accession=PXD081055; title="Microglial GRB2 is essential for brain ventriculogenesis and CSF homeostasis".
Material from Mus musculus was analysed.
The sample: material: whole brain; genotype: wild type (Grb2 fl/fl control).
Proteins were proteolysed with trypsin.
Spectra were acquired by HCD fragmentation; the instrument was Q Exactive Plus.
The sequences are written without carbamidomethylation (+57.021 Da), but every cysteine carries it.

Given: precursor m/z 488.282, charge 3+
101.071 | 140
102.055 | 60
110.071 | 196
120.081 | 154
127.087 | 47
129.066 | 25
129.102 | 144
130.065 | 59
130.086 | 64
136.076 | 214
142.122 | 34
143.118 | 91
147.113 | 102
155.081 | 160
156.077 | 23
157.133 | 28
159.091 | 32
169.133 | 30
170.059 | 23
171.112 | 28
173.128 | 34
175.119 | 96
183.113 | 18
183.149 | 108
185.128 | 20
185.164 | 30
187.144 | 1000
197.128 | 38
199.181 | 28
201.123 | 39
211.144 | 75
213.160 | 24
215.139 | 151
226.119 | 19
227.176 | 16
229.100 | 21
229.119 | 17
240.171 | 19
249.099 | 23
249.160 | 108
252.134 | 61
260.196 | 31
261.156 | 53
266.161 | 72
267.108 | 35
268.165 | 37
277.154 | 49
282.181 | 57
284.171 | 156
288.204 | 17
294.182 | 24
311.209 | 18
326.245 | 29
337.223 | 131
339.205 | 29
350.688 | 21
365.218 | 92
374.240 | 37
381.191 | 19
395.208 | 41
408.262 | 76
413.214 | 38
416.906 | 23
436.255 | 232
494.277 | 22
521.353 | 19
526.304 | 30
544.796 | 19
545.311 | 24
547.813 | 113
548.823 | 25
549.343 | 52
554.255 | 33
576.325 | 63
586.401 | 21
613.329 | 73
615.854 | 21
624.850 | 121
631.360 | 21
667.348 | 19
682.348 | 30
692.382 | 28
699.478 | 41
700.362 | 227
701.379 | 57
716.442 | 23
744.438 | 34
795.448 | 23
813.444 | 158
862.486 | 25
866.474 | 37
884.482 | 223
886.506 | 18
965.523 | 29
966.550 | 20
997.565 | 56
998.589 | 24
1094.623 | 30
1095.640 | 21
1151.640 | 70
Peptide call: TLPGPLALSSLEHK [firm, 99%]
PTMs: none | Formula: C66H111N17O20 | Theoretical neutral mass: 1461.8191 Da | Explained intensity: 65% | Bonds covered: 11 of 13 | Source protein: Calmodulin-regulated spectrin-associated protein 3 (Camsap3, Q80VC9) | Residues the ladder does not order: T1-L2, S10-L11
Explained peaks:
  102.06 imm E
  110.07 imm H
  127.09 internal PG-28
  129.10 y1-18
  130.09 y1-17
  147.11 y1
  155.08 internal PG
  157.13 internal LA-28
  173.13 internal LS-28
  183.11 internal LS-18
  183.15 internal LP-28
  185.13 internal LA
  187.14 a2
  197.13 b2-18
  201.12 internal LS
  211.14 internal LP
  215.14 b2
  249.10 internal EH-18
  252.13 internal PGP
  266.16 y2-18
  267.11 internal EH
  268.17 internal LPG
  282.18 internal PLA
  284.17 y2
  294.18 b3-18
  339.21 internal GPLA
  350.69 y6(2+)
  365.22 internal LPGP
  395.21 y3-18
  413.21 y3
  436.26 internal PGPLA
  547.81 y10(2+)
  576.33 y11(2+)
  613.33 y5
  624.85 y12(2+)
  682.35 y6-18
  700.36 y6
  813.44 y7
  866.47 y8-18
  884.48 y8
  997.57 y9
  1094.62 y10
  1151.64 y11